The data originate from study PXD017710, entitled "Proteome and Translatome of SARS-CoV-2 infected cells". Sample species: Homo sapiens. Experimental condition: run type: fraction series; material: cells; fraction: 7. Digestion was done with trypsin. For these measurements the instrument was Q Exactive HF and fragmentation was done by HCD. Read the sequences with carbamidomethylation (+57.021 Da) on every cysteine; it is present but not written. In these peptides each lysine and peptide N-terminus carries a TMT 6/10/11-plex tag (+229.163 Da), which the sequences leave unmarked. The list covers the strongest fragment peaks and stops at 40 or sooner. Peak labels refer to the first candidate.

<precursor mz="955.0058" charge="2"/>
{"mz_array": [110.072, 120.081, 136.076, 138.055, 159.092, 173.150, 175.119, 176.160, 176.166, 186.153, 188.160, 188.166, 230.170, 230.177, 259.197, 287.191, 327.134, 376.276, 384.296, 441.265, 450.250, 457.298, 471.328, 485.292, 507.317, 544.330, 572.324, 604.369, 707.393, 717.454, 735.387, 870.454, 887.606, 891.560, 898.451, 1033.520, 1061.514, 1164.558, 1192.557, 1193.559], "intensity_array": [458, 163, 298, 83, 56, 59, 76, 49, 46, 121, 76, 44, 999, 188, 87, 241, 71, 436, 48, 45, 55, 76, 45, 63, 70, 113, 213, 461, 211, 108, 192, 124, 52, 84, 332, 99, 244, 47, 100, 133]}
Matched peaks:
136.076,Y immonium
230.170,intact tag
259.197,a1
287.191,b1
327.134,internal YY
376.276,y1
457.298,a3
485.292,b3
507.317,y2
544.330,a4
572.324,b4
604.369,y3
707.393,a5
717.454,y4
735.387,b5
870.454,a6
898.451,b6
1033.520,a7
1061.514,b7
1164.558,a8
1192.557,b8
1193.559,b8 iso1
Leading candidate: GPTSYYYMLPMK (0.99)
Modifications: only the fixed ones
Theoretical neutral mass: 1907.9931 Da
Error: +2.1 ppm
Share of listed intensity explained: 73%
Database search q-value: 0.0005
Protein match: Large ribosomal subunit protein uL4m (MRPL4, Q9BYD3)
Residues: 157-168
Neutral mass: 1907.997 Da